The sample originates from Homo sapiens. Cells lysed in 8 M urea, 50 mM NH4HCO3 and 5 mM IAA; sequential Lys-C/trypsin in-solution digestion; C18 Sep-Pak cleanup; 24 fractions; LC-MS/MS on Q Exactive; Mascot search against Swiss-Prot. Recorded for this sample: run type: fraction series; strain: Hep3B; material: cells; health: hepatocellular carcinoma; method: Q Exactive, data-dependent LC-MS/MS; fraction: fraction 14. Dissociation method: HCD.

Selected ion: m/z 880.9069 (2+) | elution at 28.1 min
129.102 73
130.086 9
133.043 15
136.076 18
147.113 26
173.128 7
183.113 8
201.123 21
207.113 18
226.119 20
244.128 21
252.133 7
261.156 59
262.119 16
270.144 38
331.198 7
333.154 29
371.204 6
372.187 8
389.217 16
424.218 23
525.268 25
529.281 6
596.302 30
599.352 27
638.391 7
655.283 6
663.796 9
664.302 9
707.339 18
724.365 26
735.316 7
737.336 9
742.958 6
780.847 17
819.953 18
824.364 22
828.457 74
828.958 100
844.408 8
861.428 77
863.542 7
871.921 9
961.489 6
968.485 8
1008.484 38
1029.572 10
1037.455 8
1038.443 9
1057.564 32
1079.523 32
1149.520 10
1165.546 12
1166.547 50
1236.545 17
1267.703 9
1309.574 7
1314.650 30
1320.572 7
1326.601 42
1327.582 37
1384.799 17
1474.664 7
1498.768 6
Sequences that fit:
1. LSSFC(+57.02)SAFHQATYNK - secure
Mods: carbamidomethylation on C5; Mass error: +0.3 ppm; Intensity explained: 58%; Bond coverage: 14 of 14; Protein: DNA (cytosine-5)-methyltransferase 3A (DNMT3A, Q9Y6K1); Position in protein: 347-361; Taxon: Homo sapiens; Precursor neutral mass: 1759.799 Da
Peak annotations: 129.102 -> y1-18, 130.086 -> y1-17, 133.043 -> immonium C(cam), 136.076 -> immonium Y, 147.113 -> y1, 173.128 -> a2, 183.113 -> b2-18, 201.123 -> b2, 244.128 -> y2-17, 261.156 -> y2, 270.144 -> b3-18, 424.218 -> y3, 525.268 -> y4, 596.302 -> y5, 655.283 -> y11-17^2, 663.796 -> y11^2, 664.302 -> y11^2 iso1, 707.339 -> y6-17, 724.365 -> y6, 735.316 -> b7-18, 737.336 -> y12^2, 780.847 -> y13^2, 824.364 -> y14^2, 844.408 -> y7-17, 861.428 -> y7, 1008.484 -> y8, 1037.455 -> b9, 1079.523 -> y9, 1149.520 -> y10-17, 1166.547 -> y10, 1236.545 -> b11, 1309.574 -> y11-17, 1320.572 -> b12-17, 1326.601 -> y11